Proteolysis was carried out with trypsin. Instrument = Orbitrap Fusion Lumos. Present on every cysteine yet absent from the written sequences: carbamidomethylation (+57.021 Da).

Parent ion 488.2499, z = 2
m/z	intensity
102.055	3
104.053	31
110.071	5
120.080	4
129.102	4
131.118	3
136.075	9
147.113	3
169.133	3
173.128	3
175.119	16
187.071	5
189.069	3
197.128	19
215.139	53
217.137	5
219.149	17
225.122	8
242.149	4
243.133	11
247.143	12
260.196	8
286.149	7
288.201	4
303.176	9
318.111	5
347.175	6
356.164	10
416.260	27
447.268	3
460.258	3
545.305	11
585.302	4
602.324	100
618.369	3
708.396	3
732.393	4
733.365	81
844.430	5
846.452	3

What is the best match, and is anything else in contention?
ELMGELQR (99%)

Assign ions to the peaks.
- 175.119: y1
- 303.176: y2
- 416.260: y3
- 545.305: y4
- 602.324: y5
- 733.365: y6
- 846.452: y7
- 243.133: b2
- 286.149: y2-NH3
- 585.302: y5-NH3
- 225.122: b2-H2O
- 356.164: b3-H2O
- 102.055: a1
- 215.139: a2
- 187.071: internal-GE
- 189.069: internal-MG
- 242.149: internal-LQ
- 318.111: internal-MGE
- 104.053: immonium M